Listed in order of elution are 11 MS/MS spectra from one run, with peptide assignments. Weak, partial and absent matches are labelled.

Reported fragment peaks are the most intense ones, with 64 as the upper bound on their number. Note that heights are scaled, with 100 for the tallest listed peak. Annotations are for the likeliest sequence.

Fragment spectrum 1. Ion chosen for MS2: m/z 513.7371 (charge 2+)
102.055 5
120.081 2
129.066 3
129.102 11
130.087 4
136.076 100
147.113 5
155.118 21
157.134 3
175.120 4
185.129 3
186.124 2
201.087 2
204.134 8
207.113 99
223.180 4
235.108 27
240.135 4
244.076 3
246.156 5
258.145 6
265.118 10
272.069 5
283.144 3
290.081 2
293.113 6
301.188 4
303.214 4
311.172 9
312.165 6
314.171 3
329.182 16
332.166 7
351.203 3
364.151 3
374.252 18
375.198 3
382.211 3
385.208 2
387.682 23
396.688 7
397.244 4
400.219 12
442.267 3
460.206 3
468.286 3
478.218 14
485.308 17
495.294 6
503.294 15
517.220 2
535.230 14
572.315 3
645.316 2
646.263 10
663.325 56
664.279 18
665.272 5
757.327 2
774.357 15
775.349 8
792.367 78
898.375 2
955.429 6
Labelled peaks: y1 +K = 147.113, y2 +R = 303.214, y3 +A = 374.252, y4 +E = 503.294, y5 +C[Carbamidomethyl] = 663.325, y5 2+ = 332.166, y6 +E = 792.367, y6 2+ = 396.688, y7 +Y = 955.429, y7 2+ = 478.218, b2 +AY = 235.108, b3 +E = 364.151, y1-H2O = 129.102, y1-NH3 = 130.087, y5-H2O = 645.316, y6-H2O = 774.357, y6-H2O 2+ = 387.682, a2 = 207.113, internal-EA = 201.087, internal-YE-CO = 265.118, internal-EC[Carbamidomethyl]-H2O = 272.069, internal-EC[Carbamidomethyl] = 290.081, internal-YE = 293.113, internal-C[Carbamidomethyl]EAR = 517.220, imm. E = 102.055, imm. Y = 136.076
Peptide call: AYEC[Carbamidomethyl]EARK (confident)
Protein match: Uncharacterized protein (CD630_15810, Q186D6)
Position in protein: 88-95
Termini: one end was not made by the enzyme

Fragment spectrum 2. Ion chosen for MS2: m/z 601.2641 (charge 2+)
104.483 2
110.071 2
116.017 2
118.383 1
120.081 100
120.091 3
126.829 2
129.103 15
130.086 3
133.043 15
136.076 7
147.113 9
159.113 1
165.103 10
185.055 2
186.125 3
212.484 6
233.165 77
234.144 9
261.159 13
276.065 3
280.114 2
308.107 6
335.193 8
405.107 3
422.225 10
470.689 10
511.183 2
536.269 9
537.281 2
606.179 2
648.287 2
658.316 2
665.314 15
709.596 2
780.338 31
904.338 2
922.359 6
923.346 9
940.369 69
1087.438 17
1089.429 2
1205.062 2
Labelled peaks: y1 +K = 147.113, y2 +S = 234.144, y3 +T = 335.193, y4 +S = 422.225, y5 +N = 536.269, y6 +E = 665.314, y7 +D = 780.338, y8 +C[Carbamidomethyl] = 940.369, y8 2+ = 470.689, y9 +F = 1087.438, b2 +LF = 261.159, y1-H2O = 129.103, y1-NH3 = 130.086, y6-NH3 = 648.287, y8-H2O = 922.359, y8-NH3 = 923.346, a2 = 233.165, internal-C[Carbamidomethyl]D = 276.065, internal-FC[Carbamidomethyl]-CO = 280.114, internal-FC[Carbamidomethyl] = 308.107, internal-C[Carbamidomethyl]DE = 405.107, imm. F = 120.081, imm. C(cam) = 133.043
Peptide call: LFC[Carbamidomethyl]DENSTSK selected as M+1 (confident)
Protein match: Riboflavin biosynthesis protein RibBA (ribBA, Q186Q4)
Position in protein: 108-117

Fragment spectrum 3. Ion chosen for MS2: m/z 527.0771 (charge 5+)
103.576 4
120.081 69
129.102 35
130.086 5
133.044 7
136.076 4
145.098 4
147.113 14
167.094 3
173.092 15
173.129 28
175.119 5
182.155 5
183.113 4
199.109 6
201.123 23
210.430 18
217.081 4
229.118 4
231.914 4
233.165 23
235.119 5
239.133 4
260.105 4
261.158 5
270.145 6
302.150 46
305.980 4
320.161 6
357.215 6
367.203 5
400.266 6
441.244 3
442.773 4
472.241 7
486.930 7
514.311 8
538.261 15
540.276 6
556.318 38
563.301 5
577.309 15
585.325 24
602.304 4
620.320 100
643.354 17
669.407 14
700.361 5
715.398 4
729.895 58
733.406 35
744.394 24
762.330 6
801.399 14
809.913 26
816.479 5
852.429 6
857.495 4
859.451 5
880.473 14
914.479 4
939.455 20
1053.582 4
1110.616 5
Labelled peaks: y1 +K = 147.113, y3 +PR = 400.266, y4 +N = 514.311, y5 +E = 643.354, y6 +T = 744.394, y7 +L = 857.495, y10 +GPV = 1110.616, y13 2+ +PGH[Carbamidomethyl] = 729.895, y13 3+ = 486.930, y14 2+ +C[Carbamidomethyl] = 809.913, y14 3+ = 540.276, y15 2+ +V = 859.451, b3 +IKD = 357.215, b5 +LD = 585.325, b8 +IDT = 914.479, y1-H2O = 129.102, y1-NH3 = 130.086, y14-NH3 2+ = 801.399, internal-KDLD = 472.241, internal-PGH[Carbamidomethyl]GPV = 602.304, imm. C(cam) = 133.044
Peptide call: IKDLDIDTVC[Carbamidomethyl]PGH[Carbamidomethyl]GPVLTENPRK (likely)

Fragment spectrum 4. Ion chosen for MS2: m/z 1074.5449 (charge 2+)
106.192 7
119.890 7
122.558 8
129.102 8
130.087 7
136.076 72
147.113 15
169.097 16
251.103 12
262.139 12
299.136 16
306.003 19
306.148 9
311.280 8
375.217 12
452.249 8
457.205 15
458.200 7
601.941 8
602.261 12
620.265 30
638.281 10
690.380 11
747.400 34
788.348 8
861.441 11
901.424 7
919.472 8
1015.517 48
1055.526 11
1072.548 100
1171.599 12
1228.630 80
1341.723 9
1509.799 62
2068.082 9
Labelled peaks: y1 +K = 147.113, y2 +D = 262.139, y3 +I = 375.217, y6 +PAF = 690.380, y7 +G = 747.400, y8 +N = 861.441, y10 +PG = 1015.517, y11 +G = 1072.548, y12 +V = 1171.599, y13 +G = 1228.630, y14 +I = 1341.723, y16 +PA = 1509.799, b3 +AAY = 306.148, b7 = 638.281, y1-H2O = 129.102, y1-NH3 = 130.087, y11-NH3 = 1055.526, b7-H2O = 620.265, b9-H2O = 788.348, b10-H2O = 901.424, internal-PA = 169.097, internal-YS = 251.103, imm. Y = 136.076
Peptide call: AAYSSGTPAIGVGPGNGPAFIDK selected as M+1 (confident)
Protein match: Ethanolamine acetaldehyde oxydoreductase (eutE, Q187M7)
Position in protein: 206-228

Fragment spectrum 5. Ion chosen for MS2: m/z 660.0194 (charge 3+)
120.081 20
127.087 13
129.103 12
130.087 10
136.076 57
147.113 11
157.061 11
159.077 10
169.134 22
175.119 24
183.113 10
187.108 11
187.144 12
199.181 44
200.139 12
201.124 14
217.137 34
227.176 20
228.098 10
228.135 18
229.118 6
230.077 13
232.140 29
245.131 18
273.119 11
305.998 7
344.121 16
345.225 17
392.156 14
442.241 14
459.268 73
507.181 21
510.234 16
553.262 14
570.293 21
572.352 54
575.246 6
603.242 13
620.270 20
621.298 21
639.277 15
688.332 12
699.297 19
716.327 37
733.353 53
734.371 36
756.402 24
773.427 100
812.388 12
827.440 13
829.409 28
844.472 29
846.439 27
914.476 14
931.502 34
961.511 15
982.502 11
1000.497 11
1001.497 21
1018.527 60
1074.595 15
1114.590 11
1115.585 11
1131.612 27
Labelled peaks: y1 +R = 175.119, y2 +G = 232.140, y3 +I = 345.225, y4 +N = 459.268, y5 +I = 572.352, y7 +NS = 773.427, y8 +A = 844.472, y9 +S = 931.502, y10 +S = 1018.527, y11 +L = 1131.612, b2 +LL = 227.176, b5 +DNN = 570.293, b6 +Y = 733.353, b7 +I = 846.439, y4-NH3 = 442.241, y7-NH3 = 756.402, y8-NH3 = 827.440, y9-NH3 = 914.476, y10-NH3 = 1001.497, y11-NH3 = 1114.590, b5-NH3 = 553.262, b6-NH3 = 716.327, b7-NH3 = 829.409, b10-H2O = 1115.585, a2 = 199.181, internal-SA = 159.077, internal-LS-H2O = 183.113, internal-IN-CO = 200.139, internal-LS = 201.124, internal-IN = 228.135, internal-LD = 229.118, internal-DN = 230.077, internal-SAN = 273.119, internal-DNN = 344.121, internal-NNY = 392.156, internal-DNNY = 507.181, imm. Y = 136.076
Peptide call: LLDNNYILSSANSINIGR selected as M+1 (confident)
Protein match: Threonine synthase (thrC, Q185Q9)
Position in protein: 214-231

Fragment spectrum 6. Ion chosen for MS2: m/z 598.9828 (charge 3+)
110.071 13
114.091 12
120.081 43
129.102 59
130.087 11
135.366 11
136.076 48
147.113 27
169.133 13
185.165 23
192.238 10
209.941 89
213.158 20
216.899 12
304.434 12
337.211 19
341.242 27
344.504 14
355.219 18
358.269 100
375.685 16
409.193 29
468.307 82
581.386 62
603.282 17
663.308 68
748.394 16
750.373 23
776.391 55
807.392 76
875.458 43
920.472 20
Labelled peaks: y1 +K = 147.113, y3 +MM = 409.193, y6 +PMI = 750.373, y6 2+ = 375.685, y7 +G = 807.392, y8 +I = 920.472, b5 = 663.308, b6 +I = 776.391, b7 +V = 875.458, y1-H2O = 129.102, y1-NH3 = 130.087, a6 = 748.394, imm. Y = 136.076
Peptide call: K[Carbamidomethyl]YDQAIVIGPMIMMK (unlikely); or [Carbamidomethyl]-KYDQAIVIGPMIMMK (unlikely); or KYD[Carbamidomethyl]QAIVIGPMIMMK (unlikely)

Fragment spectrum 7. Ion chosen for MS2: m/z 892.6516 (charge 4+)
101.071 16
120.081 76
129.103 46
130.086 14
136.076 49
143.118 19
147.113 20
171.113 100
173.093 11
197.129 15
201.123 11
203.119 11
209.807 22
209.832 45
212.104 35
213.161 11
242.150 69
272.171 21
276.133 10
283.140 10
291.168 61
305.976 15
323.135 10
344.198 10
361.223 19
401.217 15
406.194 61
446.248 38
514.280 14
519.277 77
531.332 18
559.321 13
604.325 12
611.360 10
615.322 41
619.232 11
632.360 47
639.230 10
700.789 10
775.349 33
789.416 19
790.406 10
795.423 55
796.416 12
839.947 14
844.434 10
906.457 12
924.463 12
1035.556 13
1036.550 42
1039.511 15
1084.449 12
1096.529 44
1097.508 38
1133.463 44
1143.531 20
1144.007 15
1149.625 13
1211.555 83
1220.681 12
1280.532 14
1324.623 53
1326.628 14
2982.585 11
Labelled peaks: y2 +PR = 272.171, y5 +GAN = 514.280, y6 +T = 615.322, y7 +C[Carbamidomethyl] = 775.349, y10 +DDQ = 1133.463, y11 +F = 1280.532, b20 2+ = 1143.531, imm. Q = 101.071, imm. F = 120.081
Peptide call: EFGVEESKFMDSIDEMVIQAFDDQC[Carbamidomethyl]TGANPR selected as M+2 (possible)

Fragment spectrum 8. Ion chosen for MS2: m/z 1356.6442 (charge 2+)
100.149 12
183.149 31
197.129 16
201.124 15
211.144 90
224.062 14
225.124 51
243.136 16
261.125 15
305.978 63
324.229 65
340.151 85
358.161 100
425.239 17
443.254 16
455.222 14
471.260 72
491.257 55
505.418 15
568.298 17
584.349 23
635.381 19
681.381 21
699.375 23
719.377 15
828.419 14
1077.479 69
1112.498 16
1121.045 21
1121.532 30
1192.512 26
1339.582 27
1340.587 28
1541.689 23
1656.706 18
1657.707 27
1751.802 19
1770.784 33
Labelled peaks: y4 = 491.257, y6 +EV = 719.377, y9 +NED = 1077.479, y10 +N[Deamidated] = 1192.512, y11 +F = 1339.582, y13 +TT = 1541.689, y14 +D = 1656.706, b2 +EL = 243.136, b3 +D = 358.161, b5 +IP = 568.298, b6 +L = 681.381, y15-H2O = 1751.802, b2-H2O = 225.124, b3-H2O = 340.151, internal-IP-CO = 183.149, internal-VT = 201.124, internal-IP = 211.144, internal-IM[Oxidation] = 261.125, internal-IPL = 324.229, internal-PLIM[Oxidation]I = 584.349, internal-PLIM[Oxidation]ID = 699.375, y11 13C = 1340.587, y14 13C = 1657.707
Peptide call: ELDIPLIM[Oxidation]IDTTFN[Deamidated]NEDEVTQSR selected as M+2 (probable)

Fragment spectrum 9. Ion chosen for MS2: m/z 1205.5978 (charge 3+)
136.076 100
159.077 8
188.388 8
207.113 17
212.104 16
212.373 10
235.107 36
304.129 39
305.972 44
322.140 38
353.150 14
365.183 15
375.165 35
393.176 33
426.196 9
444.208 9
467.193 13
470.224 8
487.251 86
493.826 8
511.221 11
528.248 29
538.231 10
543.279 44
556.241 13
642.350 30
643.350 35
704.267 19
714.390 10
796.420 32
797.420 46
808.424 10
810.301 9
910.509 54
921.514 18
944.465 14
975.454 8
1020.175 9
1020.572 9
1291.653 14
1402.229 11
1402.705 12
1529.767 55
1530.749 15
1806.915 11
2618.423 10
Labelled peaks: y4 = 487.251, y28 2+ = 1529.767, b2 +YA = 235.107, b3 +S = 322.140, b4 +A = 393.176, b5 +Y = 556.241, y4-NH3 = 470.224, b3-H2O = 304.129, b4-H2O = 375.165, b5-H2O = 538.231, a2 = 207.113, a4 = 365.183, a5 = 528.248, internal-AS = 159.077, internal-PN = 212.104, imm. Y = 136.076
Peptide call: YASAYPGTPSTEILEN[Deamidated]IATYKDAIVAEWAPNEK selected as M+1 (possible); or YASAYPGTPSTEILENIATYKDAIVAEWAPNEK selected as M+2 (unlikely)

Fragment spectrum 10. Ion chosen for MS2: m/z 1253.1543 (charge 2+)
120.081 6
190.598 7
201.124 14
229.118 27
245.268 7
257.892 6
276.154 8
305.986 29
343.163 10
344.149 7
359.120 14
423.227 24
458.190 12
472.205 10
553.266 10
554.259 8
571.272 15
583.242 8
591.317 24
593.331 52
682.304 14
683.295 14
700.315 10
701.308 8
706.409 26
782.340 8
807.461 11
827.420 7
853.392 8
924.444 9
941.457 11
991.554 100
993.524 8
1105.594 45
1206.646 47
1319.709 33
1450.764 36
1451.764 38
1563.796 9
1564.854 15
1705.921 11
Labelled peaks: y2 +EK = 276.154, y3 +F = 423.227, y5 +GL = 593.331, y6 +L = 706.409, y7 +T = 807.461, y9 +PS = 991.554, y10 +N = 1105.594, y11 +T = 1206.646, y12 +L = 1319.709, y13 +M = 1450.764, y16 +AAL = 1705.921, b2 +EV = 229.118, b5 +LND = 571.272, b6 +E = 700.315, b9 +VAA = 941.457, b5-H2O = 553.266, b6-H2O = 682.304, b6-NH3 = 683.295, b8-NH3 = 853.392, b9-NH3 = 924.444, a2 = 201.124, internal-LND = 343.163, internal-NDE = 359.120, internal-NDEV = 458.190, internal-LNDE = 472.205, imm. F = 120.081, y13 13C = 1451.764
Peptide call: EVLNDEVAALMLTNPSTLGLFEK selected as M+1 (confident)
Protein match: Probable glycine dehydrogenase (decarboxylating) subunit 2 (gcvPB, Q186L4)
Position in protein: 204-226

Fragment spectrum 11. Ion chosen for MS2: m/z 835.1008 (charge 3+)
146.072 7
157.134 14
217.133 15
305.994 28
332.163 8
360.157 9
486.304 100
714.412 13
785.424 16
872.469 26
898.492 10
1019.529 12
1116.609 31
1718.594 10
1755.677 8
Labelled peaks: y4 = 486.304, y6 +LD = 714.412, y10 = 1116.609, b9 = 898.492, a2 = 157.134, internal-PFS = 332.163, internal-LMD = 360.157
Peptide call: AIATDAEIILMDEPFSALDPITR selected as M+1 (possible)

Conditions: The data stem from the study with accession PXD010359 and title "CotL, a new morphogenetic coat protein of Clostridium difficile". Biological source: Clostridioides difficile 630. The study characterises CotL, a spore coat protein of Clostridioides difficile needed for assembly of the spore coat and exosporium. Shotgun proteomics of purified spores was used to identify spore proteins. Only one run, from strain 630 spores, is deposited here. The sample: strain: 630; material: spores; extract: total spore proteins, urea 8 M. Protease used: trypsin. Data were collected with HCD fragmentation on Q Exactive HF.